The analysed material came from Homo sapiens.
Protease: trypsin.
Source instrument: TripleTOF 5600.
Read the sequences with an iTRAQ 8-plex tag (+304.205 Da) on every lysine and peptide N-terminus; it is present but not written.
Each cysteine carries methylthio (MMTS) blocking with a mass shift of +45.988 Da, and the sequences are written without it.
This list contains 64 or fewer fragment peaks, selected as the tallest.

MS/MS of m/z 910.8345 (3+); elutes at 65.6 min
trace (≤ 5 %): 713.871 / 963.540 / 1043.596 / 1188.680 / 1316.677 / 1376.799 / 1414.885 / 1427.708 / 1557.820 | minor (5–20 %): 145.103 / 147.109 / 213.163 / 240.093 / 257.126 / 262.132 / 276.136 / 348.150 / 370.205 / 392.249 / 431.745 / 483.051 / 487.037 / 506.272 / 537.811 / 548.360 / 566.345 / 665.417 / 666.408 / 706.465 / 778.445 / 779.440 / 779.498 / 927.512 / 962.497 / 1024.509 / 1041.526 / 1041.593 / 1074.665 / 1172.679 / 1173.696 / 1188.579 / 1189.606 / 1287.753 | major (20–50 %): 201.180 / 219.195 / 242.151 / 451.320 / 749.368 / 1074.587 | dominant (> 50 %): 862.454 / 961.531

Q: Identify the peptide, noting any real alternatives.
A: SNNEIVLVLQQFDFNVDK (prob. 0.99)

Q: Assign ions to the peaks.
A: b6 at 961.531, b5 at 862.454, b4 at 749.368, y1 at 451.320, LQ internal at 242.151, b8 at 1173.696, QQ internal at 257.126, b1 at 392.249, y3 at 665.417, y2 at 566.345, QF internal at 276.136, y6-NH3 at 1024.509, y9-H2O^2 at 713.871, y8 at 1316.677, y9-NH3 at 1427.708, y10 at 1557.820